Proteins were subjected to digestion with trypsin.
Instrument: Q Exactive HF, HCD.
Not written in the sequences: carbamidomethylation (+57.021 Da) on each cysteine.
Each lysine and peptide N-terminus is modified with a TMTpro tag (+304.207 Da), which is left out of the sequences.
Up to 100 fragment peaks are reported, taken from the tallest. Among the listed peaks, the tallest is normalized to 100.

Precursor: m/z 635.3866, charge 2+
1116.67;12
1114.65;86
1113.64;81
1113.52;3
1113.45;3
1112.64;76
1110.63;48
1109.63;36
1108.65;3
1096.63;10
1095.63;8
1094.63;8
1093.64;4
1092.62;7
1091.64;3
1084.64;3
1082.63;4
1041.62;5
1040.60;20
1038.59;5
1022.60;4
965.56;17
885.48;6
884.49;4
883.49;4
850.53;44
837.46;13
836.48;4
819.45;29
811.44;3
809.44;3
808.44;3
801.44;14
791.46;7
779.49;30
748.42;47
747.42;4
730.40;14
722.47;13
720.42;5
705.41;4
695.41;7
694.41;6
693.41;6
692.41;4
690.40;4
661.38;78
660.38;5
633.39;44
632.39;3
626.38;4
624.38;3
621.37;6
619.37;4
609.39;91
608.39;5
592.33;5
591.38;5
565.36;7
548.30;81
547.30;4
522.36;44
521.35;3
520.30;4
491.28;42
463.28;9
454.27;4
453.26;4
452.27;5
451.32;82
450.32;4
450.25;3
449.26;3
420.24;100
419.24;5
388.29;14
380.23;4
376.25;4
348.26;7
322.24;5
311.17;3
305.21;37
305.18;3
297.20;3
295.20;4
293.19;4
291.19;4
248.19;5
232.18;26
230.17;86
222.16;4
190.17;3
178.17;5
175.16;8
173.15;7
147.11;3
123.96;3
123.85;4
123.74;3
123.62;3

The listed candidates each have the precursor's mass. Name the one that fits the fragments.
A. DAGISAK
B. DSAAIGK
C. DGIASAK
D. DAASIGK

It is A, DAGISAK. Matched ions (b and y): 12 for A, 4 for B, 8 for C and 6 for D.

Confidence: 99%
Interpreted peaks:
451.32 → y1+
522.36 → y2+
609.39 → y3+
722.47 → y4+
779.49 → y5+
850.53 → y6+
420.24 → b1+
491.28 → b2+
548.30 → b3+
661.38 → b4+
748.42 → b5+
819.45 → b6+
591.38 → y3-H2O+
730.40 → b5-H2O+
801.44 → b6-H2O+
463.28 → a2+
520.30 → a3+
633.39 → a4+
720.42 → a5+
791.46 → a6+
626.38 → precursor-H2O++
305.21 → whole tag